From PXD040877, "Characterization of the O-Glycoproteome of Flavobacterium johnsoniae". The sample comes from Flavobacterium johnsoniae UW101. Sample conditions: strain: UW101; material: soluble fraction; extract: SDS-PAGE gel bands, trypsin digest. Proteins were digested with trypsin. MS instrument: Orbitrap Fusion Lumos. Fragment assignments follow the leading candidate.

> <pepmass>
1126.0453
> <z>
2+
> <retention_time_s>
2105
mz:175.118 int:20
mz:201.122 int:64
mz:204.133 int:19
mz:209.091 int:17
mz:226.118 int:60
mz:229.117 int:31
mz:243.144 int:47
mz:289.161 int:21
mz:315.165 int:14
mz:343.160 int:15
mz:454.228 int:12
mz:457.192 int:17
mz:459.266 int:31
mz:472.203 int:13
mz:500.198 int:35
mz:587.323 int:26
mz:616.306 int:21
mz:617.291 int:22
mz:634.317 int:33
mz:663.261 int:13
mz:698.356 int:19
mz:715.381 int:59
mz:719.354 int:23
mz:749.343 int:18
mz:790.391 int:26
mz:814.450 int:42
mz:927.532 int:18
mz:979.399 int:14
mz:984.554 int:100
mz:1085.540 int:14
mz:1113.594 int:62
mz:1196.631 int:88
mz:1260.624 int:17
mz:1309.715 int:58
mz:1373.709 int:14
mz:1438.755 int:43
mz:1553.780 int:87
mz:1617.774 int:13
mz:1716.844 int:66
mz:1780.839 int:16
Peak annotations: y9 984.554, y11-CH4SO 1196.631, y14-CH4SO 1553.780, y15-CH4SO 1716.844, a2 201.122, y10 1113.594, y6 715.381, y12-CH4SO 1309.715, int NK 243.144, y13-CH4SO 1438.755, y7 814.450, b5 634.317, y4 459.266, b2 229.117, y5 587.323, b5-NH3 617.291, b5-H2O 616.306, y2 289.161, y1 175.118, y6-NH3 698.356, b6 749.343, y8 927.532, y11 1260.624, y15 1780.839, b3 343.160, y12 1373.709, a3 315.165, y14 1617.774, b4-NH3 454.228
Putative peptide: DLNKYDELM(+15.99)EGLVQQGINR (confident, 99%)
Molecular formula: C95H155N27O34S; Monoisotopic mass: 2250.0950 Da; Precursor error: -8.4 ppm; Bond coverage: 16 of 18; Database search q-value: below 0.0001; From protein: DUF541 domain-containing protein (Fjoh_4501, A5FBC4); Precursor neutral mass: 2250.076 Da